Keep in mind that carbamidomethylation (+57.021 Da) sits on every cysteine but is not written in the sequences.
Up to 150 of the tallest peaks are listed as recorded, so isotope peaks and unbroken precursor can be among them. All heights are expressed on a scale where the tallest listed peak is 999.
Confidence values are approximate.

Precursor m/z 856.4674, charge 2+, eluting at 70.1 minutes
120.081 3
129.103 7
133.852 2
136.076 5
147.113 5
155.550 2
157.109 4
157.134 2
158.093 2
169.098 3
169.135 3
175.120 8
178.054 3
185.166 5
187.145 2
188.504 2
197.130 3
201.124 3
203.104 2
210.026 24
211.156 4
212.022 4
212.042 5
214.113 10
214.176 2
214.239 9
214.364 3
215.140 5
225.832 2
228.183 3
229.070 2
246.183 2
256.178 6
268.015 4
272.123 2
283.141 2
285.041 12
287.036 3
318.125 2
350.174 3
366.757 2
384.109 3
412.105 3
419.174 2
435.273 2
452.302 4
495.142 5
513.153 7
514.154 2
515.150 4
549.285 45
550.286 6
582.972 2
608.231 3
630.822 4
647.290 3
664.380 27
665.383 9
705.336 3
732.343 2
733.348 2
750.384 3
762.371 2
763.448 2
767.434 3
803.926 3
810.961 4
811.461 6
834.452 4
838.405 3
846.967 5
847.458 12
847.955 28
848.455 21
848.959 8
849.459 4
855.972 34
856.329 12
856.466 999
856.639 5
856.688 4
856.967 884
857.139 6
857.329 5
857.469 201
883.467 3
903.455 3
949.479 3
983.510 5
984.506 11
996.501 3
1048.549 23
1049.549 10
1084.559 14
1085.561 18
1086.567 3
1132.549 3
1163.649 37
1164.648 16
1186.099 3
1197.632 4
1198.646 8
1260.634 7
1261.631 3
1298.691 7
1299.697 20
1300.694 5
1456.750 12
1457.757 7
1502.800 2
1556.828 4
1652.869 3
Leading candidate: RVPVPDVSVVDLTCR - highly likely, 90%
Theoretical neutral mass: 1710.9087 Da
Neutral mass: 1710.920 Da
Cleavage: one end was not made by the enzyme
Peak annotations:
* 856.466 = p^2
* 856.967 = p^2 iso1
* 857.469 = p^2 iso2
* 549.285 = y4
* 1163.649 = b11
* 847.955 = p-NH3^2
* 664.380 = b6
* 1048.549 = y9
* 848.455 = p-NH3^2 iso1
* 1164.648 = b11 iso1
* 847.458 = p-H2O^2
* 1456.750 = y13
* 1049.549 = y9 iso1
* 665.383 = b6 iso1
* 175.120 = y1
* 848.959 = p-NH3^2 iso2
* 1260.634 = y11
* 1457.757 = y13 iso1
* 550.286 = y4 iso1
* 256.178 = b2
* 215.140 = int(LT)
* 630.822 = y11^2
* 849.459 = p-NH3^2 iso3
* 157.109 = y1-H2O
* 452.302 = b4
* 647.290 = y5-NH3
* 949.479 = y8
* 169.135 = int(VP-CO)
* 197.130 = int(VP)
* 1261.631 = y11 iso1
* 228.183 = a2
* 763.448 = b7
* 435.273 = b4-NH3
* 419.174 = y3-NH3
* 187.145 = int(LT-CO)
* 318.125 = y2-NH3
* 158.093 = y1-NH3

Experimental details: Proteins were subjected to digestion with trypsin. Instrument: Q Exactive (fragmentation by HCD).